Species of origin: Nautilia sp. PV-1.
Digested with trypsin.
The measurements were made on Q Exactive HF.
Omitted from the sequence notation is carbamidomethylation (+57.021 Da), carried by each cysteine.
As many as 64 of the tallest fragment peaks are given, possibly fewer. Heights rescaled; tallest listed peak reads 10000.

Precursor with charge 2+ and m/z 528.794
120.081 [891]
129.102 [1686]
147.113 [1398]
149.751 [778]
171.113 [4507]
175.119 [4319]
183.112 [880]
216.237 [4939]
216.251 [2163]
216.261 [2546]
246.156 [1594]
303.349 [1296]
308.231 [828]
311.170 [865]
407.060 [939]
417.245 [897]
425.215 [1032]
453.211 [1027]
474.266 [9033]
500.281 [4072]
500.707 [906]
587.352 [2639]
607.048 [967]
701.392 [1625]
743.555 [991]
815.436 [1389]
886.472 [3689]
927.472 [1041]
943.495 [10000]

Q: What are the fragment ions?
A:
943.495,y9
474.266,y4
171.113,b2
175.119,y1
886.472,y8
587.352,y5
701.392,y6
815.436,y7
453.211,b5-NH3
417.245,y3

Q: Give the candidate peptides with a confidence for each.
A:
#1 IGANNIGIER (high, 99%)

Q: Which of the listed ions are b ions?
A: b2.